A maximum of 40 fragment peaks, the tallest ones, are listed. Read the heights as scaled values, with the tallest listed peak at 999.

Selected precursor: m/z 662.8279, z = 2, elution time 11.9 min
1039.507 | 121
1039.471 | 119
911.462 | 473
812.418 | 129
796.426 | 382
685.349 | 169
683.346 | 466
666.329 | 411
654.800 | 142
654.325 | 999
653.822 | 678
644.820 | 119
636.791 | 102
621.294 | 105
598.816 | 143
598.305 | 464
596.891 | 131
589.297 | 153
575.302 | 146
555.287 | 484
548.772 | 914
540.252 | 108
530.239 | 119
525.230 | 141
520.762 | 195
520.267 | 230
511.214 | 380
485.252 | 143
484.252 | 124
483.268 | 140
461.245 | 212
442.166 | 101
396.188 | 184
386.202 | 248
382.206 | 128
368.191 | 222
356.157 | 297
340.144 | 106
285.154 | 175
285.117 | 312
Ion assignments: 285.117 = y2 | 285.154 = int. VGQ | 356.157 = y3 | 396.188 = b4-H2O | 484.252 = y4 | 485.252 = b9 2+ | 511.214 = b5-H2O | 520.267 = y9 2+ | 540.252 = y10-NH3 2+ | 548.772 = y10 2+ | 555.287 = y5 | 589.297 = b11 2+ | 598.305 = y11 2+ | 653.822 = precursor-H2O 2+ | 654.325 = precursor-NH3 2+ | 666.329 = y6-NH3 | 683.346 = y6 | 796.426 = y7 | 911.462 = y8 | 1039.507 = y9
Proposed peptide: EVGQDIQAKAHE (99%)
PTMs: none
Elemental formula: C55H89N17O21
Calculated mass: 1323.6419 Da
Cleavages seen: 11 of 11
Termini: one end was not made by the enzyme
Stretches of unproven order: none

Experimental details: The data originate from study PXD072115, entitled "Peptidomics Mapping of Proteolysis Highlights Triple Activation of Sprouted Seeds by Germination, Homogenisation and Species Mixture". Endogenous peptides loaded on EvoTips; EvoSep One 30 samples-per-day method on a C18 Endurance column (15 cm), 44 min gradient; timsTOF Pro positive mode with TIMS and PASEF data-dependent acquisition, m/z 100-1700. Instrument for these spectra: timsTOF Pro.